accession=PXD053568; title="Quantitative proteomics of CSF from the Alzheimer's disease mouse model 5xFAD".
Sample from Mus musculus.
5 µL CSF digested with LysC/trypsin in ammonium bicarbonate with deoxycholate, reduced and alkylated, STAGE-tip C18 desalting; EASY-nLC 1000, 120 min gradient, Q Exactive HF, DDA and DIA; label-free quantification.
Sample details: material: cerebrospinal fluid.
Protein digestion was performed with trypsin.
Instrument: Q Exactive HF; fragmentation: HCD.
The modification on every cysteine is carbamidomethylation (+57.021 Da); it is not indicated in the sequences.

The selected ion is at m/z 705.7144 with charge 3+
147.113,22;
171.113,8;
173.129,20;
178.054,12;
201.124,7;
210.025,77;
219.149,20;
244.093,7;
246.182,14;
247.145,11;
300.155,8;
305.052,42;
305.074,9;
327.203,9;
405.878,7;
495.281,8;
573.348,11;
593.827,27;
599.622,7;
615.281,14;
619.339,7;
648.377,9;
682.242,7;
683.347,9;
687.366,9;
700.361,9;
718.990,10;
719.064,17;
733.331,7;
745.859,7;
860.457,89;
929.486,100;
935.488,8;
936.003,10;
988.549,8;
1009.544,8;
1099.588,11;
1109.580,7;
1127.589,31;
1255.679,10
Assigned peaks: y1 147.11, internal-GI 171.11, y3++ 173.13, a2 219.15, y2 246.18, b2 247.15, internal-PTK 327.20, b5 573.35, y11++ 593.83, internal-PDATMV 615.28, b12-H2O++ 619.34, y6 648.38, y8 860.46, b9 929.49, b18++ 935.49, y9 988.55, a11 1099.59, b11-H2O 1109.58, b11 1127.59, b12 1255.68
Potential peptides:
* VFGIRPGSDPTKPDATMVVK (prob. 0.90)
Modified residues: none | Chemical formula: C94H155N25O28S | Monoisotopic mass: 2114.1194 Da | Mass error: +0.9 ppm | Explained intensity: 61% | Backbone bonds with an ion: 9 of 19 | Order not fixed by the main ion series: V1-F2, G3-R5, P6-D9, P10-T11, P13-D14, A15-M17